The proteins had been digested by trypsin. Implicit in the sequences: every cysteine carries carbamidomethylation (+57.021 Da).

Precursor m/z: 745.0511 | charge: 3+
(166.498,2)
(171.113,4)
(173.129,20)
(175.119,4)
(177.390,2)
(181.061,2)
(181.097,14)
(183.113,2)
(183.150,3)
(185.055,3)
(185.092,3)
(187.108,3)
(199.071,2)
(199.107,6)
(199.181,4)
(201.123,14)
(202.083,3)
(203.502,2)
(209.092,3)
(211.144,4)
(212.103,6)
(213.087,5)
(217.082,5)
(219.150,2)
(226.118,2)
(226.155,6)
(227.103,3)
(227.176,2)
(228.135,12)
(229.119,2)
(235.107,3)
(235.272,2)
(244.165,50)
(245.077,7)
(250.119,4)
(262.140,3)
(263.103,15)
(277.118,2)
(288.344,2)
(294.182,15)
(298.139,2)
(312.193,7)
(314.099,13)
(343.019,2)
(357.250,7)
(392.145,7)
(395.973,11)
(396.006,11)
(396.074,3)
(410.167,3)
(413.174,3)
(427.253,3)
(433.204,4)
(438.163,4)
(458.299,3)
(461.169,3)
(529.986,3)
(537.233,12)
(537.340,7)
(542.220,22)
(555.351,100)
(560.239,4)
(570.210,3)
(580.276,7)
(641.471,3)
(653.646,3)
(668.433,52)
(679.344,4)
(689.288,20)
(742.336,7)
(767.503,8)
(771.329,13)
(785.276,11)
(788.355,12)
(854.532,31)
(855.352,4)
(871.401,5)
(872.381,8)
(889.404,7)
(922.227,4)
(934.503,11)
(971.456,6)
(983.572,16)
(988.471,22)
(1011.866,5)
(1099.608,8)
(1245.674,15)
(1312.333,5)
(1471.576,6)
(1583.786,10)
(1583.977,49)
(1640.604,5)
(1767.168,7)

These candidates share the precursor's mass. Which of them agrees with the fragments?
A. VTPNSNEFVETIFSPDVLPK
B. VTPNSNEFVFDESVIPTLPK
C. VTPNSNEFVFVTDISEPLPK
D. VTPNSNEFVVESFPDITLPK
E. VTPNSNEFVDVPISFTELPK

B, i.e. VTPNSNEFVFDESVIPTLPK. Tally of matched b and y ions: 7 for A, 13 for B, 7 for C, 8 for D and 7 for E.

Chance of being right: 99%
Peaks accounted for: 555.35 (y5), 668.43 (y6), 244.17 (y2), 854.53 (y8), 542.22 (int. PNSNE), 988.47 (b9), 689.29 (int. PNSNEF), 173.13 (a2), 983.57 (y9), 294.18 (int. IPT-H2O), 1245.67 (y11), 263.10 (int. FD), 181.10 (int. TP-H2O), 201.12 (b2), 872.38 (b8-NH3), 767.50 (y7), 889.40 (b8), 245.08 (int. DE), 537.34 (y5-H2O), 392.15 (int. FDE), 357.25 (y3), 742.34 (b7), 312.19 (int. IPT), 199.11 (int. TP), 212.10 (int. PN), 226.16 (y2-H2O), 217.08 (int. ES), 871.40 (b8-H2O), 211.14 (int. IP), 171.11 (int. TP-CO), 235.11 (int. FD-CO), 187.11 (int. SV), 202.08 (int. NS), 183.15 (int. IP-CO), 458.30 (y4), 199.07 (int. ES-H2O), 277.12 (int. EF), 183.11 (b2-H2O)